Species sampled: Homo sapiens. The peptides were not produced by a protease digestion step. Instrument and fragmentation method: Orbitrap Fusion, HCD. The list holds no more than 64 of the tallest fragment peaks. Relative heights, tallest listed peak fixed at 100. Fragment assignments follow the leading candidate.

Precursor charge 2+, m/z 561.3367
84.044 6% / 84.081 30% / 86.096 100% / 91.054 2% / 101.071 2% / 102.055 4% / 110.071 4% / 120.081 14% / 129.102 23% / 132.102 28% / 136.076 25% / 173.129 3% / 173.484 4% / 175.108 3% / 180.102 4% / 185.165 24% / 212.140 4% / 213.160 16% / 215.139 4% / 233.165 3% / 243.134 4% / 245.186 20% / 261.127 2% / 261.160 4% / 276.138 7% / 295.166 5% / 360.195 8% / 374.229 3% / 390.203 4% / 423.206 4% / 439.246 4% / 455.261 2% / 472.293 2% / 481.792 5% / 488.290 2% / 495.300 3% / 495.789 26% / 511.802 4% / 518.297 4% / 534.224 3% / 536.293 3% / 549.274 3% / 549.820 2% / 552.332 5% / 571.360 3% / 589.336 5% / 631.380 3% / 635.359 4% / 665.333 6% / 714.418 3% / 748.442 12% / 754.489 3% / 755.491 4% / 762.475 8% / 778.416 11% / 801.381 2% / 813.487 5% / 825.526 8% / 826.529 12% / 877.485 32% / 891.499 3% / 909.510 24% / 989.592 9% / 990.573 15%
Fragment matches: [(84.044, "imm. E-18"), (84.081, "imm. K-17"), (86.096, "imm. L/I"), (102.055, "imm. E"), (120.081, "imm. F"), (132.102, "y1"), (185.165, "a2"), (213.160, "b2"), (215.139, "internal LE-28"), (233.165, "internal FL-28"), (243.134, "internal LE"), (245.186, "y2"), (261.127, "internal LM[+15.9949]"), (261.160, "internal FL"), (276.138, "internal M[+15.9949]K"), (360.195, "b3"), (374.229, "y3"), (390.203, "internal FLE"), (423.206, "internal M[+15.9949]KF"), (439.246, "b7^2"), (455.261, "y7^2"), (488.290, "b4"), (495.789, "b8^2"), (511.802, "y8^2"), (518.297, "internal KFLE"), (536.293, "internal LM[+15.9949]KF"), (552.332, "p-18^2"), (571.360, "b5-64"), (635.359, "b5"), (748.442, "b6"), (762.475, "y6"), (813.487, "b7-64"), (877.485, "b7"), (891.499, "y7-18"), (909.510, "y7"), (990.573, "b8")]
Sequence: VLM[+15.9949]KFLELL, 0.99
Modifications: oxidation on M3
Formula: C54H92N10O13S
Precursor error: +2.0 ppm
Intensity explained: 73%
Bonds covered: 8 of 8
From protein: AP-2 complex subunit beta (AP2B1, P63010)
Residues: 262-270
Observed mass: 1120.659 Da